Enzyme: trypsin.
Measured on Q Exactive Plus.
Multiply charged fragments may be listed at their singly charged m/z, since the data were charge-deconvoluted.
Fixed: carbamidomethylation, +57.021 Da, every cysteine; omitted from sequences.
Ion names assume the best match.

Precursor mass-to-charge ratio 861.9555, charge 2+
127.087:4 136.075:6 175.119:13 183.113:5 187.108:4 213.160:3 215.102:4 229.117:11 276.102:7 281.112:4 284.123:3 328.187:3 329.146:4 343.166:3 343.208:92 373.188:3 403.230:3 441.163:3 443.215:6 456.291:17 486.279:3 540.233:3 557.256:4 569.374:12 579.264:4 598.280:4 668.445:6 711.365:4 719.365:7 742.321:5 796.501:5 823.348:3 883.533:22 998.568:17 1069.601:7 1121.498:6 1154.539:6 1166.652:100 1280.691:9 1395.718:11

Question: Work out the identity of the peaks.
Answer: 175.119 = y1+ +R; 343.208 = y3+ +PA; 456.291 = y4+ +I; 569.374 = y5+ +L; 668.445 = y6+ +V; 796.501 = y7+ +Q; 883.533 = y8+ +S; 998.568 = y9+ +D; 1069.601 = y10+ +A; 1166.652 = y11+ +P; 1280.691 = y12+ +N; 1395.718 = y13+ +D; 229.117 = b2+ +LD; 328.187 = b3+ +V; 443.215 = b4+ +D; 557.256 = b5+ +N; 1154.539 = b11+; 540.233 = b5-NH3+; 823.348 = b8-NH3+; 187.108 = internal DV-CO; 213.160 = internal VL; 215.102 = internal DV; 284.123 = internal PAD; 329.146 = internal VDN; 598.280 = internal PADSQV

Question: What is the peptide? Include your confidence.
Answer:
1. LDVDNPADSQVLIPAR (99%)

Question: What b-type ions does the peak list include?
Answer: b2, b3, b4, b5 and b11.

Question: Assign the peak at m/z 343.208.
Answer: That's y3+ at m/z 343.208, in other words the last 3 residues (PAR), charge 1+.